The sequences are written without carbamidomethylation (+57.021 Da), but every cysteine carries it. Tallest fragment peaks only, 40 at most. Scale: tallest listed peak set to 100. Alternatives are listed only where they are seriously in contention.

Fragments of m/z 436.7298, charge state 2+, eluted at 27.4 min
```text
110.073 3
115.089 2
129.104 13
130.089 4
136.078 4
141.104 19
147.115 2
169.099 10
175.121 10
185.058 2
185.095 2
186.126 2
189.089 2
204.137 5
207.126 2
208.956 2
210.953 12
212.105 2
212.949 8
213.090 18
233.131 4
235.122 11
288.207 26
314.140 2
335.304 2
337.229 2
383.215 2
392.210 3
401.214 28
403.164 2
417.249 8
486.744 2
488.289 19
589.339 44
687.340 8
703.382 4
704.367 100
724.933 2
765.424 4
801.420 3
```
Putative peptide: APN[Deamidated]TAELR
Match confidence: 0.99
Mods: deamidation on N3; Chemical formula: C36H61N11O14; Monoisotopic mass: 871.4399 Da; Precursor mass error: +5.8 ppm; Backbone bonds with an ion: 7 of 7; Order taken from the database: none
Annotation:
```text
110.073 3 <unknown>
115.089 2 <unknown>
129.104 13 <unknown>
130.089 4 <unknown>
136.078 4 <unknown>
141.104 19 <a2>
147.115 2 <unknown>
169.099 10 <b2>
175.121 10 <y1>
185.058 2 <unknown>
185.095 2 <int. PN[Deamidated]-CO>
186.126 2 <unknown>
189.089 2 <unknown>
204.137 5 <unknown>
207.126 2 <unknown>
208.956 2 <unknown>
210.953 12 <unknown>
212.105 2 <unknown>
212.949 8 <unknown>
213.090 18 <int. PN[Deamidated]>
233.131 4 <unknown>
235.122 11 <unknown>
288.207 26 <y2>
314.140 2 <int. PN[Deamidated]T>
335.304 2 <unknown>
337.229 2 <unknown>
383.215 2 <unknown>
392.210 3 <y7-H2O++>
401.214 28 <y7++>
403.164 2 <unknown>
417.249 8 <y3>
486.744 2 <unknown>
488.289 19 <y4>
589.339 44 <y5>
687.340 8 <y6-NH3>
703.382 4 <unknown>
704.367 100 <y6>
724.933 2 <unknown>
765.424 4 <unknown>
801.420 3 <y7>
```

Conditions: Sample: Homo sapiens. Proteins were subjected to digestion with trypsin. Peptides were fragmented with HCD.